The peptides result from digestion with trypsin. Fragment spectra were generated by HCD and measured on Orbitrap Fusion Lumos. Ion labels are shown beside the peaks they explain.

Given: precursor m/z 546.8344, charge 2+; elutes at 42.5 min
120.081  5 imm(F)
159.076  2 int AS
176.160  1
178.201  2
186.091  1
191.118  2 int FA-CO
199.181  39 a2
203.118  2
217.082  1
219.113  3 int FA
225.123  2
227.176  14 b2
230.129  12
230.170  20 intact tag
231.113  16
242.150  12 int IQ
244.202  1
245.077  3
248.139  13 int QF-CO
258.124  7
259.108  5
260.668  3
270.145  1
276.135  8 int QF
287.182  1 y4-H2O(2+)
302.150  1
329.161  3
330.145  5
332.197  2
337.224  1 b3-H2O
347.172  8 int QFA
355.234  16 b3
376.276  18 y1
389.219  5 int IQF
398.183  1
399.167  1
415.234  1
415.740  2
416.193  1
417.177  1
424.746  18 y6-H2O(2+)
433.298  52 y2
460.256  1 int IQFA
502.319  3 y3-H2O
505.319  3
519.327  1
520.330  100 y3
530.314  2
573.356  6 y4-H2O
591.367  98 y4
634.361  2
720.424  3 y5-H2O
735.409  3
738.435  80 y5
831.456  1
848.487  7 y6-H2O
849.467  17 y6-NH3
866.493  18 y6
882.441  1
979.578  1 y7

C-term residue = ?
Lysine, symbol K.

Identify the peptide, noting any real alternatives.
IIQFASGK(tmt)
Reliability: 99%

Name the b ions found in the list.
b2 and b3.

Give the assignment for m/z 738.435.
m/z 738.435 is identified as y5, representing the last 5 residues (FASGK), charge 1+.

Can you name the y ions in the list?
y1, y2, y3, y4, y5, y6 and y7.